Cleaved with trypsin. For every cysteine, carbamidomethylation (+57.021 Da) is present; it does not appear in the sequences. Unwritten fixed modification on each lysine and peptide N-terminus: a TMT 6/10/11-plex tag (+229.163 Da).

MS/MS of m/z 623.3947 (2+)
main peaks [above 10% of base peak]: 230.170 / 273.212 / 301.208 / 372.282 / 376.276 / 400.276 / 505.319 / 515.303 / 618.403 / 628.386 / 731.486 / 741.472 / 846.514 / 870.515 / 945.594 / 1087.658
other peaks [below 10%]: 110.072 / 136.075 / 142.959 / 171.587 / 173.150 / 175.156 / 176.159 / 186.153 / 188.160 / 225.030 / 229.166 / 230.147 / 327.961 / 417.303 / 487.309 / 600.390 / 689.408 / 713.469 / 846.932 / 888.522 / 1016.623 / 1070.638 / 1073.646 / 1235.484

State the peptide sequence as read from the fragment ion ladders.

Precursor m/z 623.3947, charge 2+, neutral mass 1244.775 Da.

Here is the y series, read from the C-terminus and starting from water plus a proton (19.018):
y1 376.276: +357.258 = K(+229.16)
y2 505.319: +129.043 = E
y3 618.403: +113.084 = L/I
y4 731.486: +113.083 = L/I
y5 846.514: +115.028 = D
Remaining mass between the last y ion and MH+: 399.27 = a gap that fits A + V, or G + L/I, after taking off the terminal +229.16 (order open)

Series: b; read from: N-terminus; start: a proton (1.007):
b1 301.208: +300.201 = A with the terminal +229.16
b2 400.276: +99.068 = V
b3 515.303: +115.027 = D
b4 628.386: +113.083 = L/I
b5 741.472: +113.086 = L/I
b6 870.515: +129.043 = E
Step from the last b ion to MH+ less water: 357.26 = K(+229.16)

The match is the peptide AVDLLEK. Its calculated mass is 1244.775 Da. Caveat: nothing in these steps tells L from I.

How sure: near certain
Peak annotations:
230.170 whole tag
273.212 a1
301.208 b1
372.282 a2
376.276 y1
400.276 b2
487.309 a3
505.319 y2
515.303 b3
600.390 y3-18
618.403 y3
628.386 b4
713.469 y4-18
731.486 y4
741.472 b5
846.514 y5
870.515 b6